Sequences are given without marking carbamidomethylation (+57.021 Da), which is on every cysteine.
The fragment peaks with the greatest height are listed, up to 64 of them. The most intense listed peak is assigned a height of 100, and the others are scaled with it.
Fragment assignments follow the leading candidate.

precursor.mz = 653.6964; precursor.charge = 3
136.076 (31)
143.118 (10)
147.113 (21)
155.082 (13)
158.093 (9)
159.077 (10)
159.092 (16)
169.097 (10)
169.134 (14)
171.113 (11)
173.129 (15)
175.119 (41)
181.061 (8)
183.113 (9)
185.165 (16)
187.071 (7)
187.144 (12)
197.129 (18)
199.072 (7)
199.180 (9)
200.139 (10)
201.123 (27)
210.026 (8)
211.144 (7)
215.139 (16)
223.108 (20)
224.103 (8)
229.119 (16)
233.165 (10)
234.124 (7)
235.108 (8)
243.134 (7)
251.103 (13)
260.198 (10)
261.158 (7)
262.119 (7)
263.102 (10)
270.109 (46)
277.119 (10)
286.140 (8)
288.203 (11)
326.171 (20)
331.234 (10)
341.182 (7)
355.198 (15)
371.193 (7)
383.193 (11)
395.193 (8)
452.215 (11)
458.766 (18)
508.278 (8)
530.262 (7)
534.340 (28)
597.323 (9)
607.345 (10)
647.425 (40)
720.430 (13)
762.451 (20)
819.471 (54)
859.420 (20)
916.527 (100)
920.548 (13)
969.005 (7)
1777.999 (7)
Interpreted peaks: 158.093 = y1-NH3, 169.097 = b2, 175.119 = y1, 270.109 = int(PGD), 286.140 = int(GDI), 288.203 = y2, 326.171 = int(PVE), 383.193 = int(LPGD), 458.766 = y8 2+, 530.262 = int(PGDIF), 534.340 = y4, 597.323 = b6, 647.425 = y5, 762.451 = y6, 819.471 = y7, 859.420 = b8, 916.527 = y8
ID: APVESIFDALPGDIFVLR (0.90)
Modified residues: none; Elemental formula: C92H143N21O26; Precursor mass error: +8.2 ppm; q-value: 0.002; Precursor neutral mass: 1958.067 Da

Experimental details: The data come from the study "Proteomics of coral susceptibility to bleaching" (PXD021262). Sample conditions: organism: Montipora capitata; material: coral tissue and skeletal matrix. Protein cleavage by trypsin. Precursors were fragmented using HCD; instrument: Q Exactive.